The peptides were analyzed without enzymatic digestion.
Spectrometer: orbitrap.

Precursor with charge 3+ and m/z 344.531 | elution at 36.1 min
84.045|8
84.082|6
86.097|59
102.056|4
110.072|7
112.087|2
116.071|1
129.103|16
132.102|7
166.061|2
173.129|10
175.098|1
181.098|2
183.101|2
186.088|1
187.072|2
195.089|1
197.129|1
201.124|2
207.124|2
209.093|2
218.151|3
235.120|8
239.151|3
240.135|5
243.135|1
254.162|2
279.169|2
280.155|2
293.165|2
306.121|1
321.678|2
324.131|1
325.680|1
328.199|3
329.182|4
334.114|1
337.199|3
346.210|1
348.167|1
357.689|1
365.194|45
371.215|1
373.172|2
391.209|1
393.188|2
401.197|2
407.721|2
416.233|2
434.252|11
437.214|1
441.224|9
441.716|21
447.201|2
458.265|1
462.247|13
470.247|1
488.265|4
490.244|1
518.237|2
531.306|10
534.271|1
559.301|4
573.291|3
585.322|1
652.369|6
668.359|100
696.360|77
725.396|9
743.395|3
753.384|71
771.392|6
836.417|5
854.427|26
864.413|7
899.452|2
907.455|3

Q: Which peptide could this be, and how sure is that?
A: SLKEDIQKA
Match probability: 95%
Competing matches: n/a

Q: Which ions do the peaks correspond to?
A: {"immonium E-18": 84.05, "immonium K-17": 84.08, "immonium L/I": 86.10, "immonium E": 102.06, "a2": 173.13, "b2": 201.12, "y2": 218.15, "y3-18": 328.20, "y3-17": 329.18, "y3": 346.21, "internal KED": 373.17, "b7^2+": 407.72, "y7^2+": 416.23, "b4": 458.27, "b5": 573.29, "b6-18": 668.36}